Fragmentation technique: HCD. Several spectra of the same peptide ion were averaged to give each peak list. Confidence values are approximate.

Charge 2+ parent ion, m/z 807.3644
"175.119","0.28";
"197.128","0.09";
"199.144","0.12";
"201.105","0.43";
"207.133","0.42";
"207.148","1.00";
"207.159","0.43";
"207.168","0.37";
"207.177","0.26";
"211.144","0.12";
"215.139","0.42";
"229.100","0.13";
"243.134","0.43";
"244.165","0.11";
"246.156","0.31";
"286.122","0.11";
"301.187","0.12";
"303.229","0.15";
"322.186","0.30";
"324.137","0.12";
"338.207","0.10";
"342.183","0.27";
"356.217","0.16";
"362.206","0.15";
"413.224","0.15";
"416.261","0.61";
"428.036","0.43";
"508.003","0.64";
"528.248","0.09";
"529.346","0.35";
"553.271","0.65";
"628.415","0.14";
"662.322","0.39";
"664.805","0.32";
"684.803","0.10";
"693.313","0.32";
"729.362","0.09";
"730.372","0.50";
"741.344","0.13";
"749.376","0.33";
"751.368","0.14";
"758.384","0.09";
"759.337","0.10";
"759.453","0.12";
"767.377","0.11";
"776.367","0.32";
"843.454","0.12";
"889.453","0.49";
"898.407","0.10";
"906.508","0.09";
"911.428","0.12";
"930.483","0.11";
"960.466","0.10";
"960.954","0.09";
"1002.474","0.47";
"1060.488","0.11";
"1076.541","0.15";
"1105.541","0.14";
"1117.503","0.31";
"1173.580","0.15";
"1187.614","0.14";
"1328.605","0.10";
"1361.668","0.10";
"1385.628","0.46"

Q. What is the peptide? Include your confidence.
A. PMGPNDY(ph)MVIGLAR (secure, 99%)

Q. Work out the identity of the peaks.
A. 175.12 is y1, 201.11 is a2, 229.10 is b2, 246.16 is y2, 286.12 is b3, 416.26 is y4, 529.35 is y5, 628.42 is y6, 664.81 is y11²⁺, 684.80 is y12-NH3²⁺, 693.31 is y12²⁺, 759.45 is y7, 1002.47 is y8, 1117.50 is y9, 1328.61 is y11, 1385.63 is y12

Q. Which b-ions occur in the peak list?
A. b2 and b3.

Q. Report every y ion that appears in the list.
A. y1, y2, y4, y5, y6, y7, y8, y9, y11 and y12.